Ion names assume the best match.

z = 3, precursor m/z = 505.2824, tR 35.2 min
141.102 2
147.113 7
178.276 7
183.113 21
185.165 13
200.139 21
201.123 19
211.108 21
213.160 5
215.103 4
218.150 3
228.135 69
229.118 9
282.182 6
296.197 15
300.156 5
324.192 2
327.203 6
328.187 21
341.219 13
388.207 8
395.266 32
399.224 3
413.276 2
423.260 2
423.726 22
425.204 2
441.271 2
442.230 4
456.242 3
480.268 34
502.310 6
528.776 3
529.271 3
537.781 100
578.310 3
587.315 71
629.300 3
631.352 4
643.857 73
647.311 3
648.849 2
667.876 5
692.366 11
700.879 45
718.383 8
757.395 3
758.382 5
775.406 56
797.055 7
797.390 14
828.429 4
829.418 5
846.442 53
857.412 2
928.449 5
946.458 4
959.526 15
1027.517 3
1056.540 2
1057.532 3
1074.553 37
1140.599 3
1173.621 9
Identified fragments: 147.113 (y1), 185.165 (int. LV-CO), 200.139 (a2), 201.123 (y2-NH3), 211.108 (b2-NH3), 213.160 (int. LV), 215.103 (int. VD), 218.150 (y2), 228.135 (b2), 229.118 (int. DL), 300.156 (int. DLA), 324.192 (b3-NH3), 327.203 (int. NLV), 328.187 (int. LVD), 341.219 (b3), 388.207 (y7++), 399.224 (int. VDLA), 423.260 (b4-NH3), 423.726 (y8++), 441.271 (int. LVDL), 442.230 (int. NLVD), 480.268 (y9++), 502.310 (y4), 528.776 (y10-H2O++), 529.271 (y10-NH3++), 537.781 (y10++), 578.310 (y11-H2O++), 587.315 (y11++), 631.352 (y5), 643.857 (y12++), 648.849 (b12++), 692.366 (y13-NH3++), 700.879 (y13++), 718.383 (y6), 757.395 (y7-H2O), 758.382 (y7-NH3), 775.406 (y7), 828.429 (y8-H2O), 829.418 (y8-NH3), 846.442 (y8), 959.526 (y9), 1056.540 (y10-H2O), 1057.532 (y10-NH3), 1074.553 (y10), 1173.621 (y11)
Possible sequences:
1. LNLVDLAGSERQAK	99%
Modified residues: none
Formula: C64H112N20O22
Calculated monoisotopic mass: 1512.8260 Da
Mass error: -0.4 ppm
Share of listed intensity explained: 86%
Cleavages seen: 12 of 13
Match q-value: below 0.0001

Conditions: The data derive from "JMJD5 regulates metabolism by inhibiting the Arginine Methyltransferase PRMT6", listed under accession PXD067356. The study's record names Homo sapiens and Mus musculus. The sample: genotype: JMJD5 wild type. The proteins were cleaved with trypsin. The measurements used Orbitrap Fusion Lumos as the mass spectrometer and HCD for fragmentation.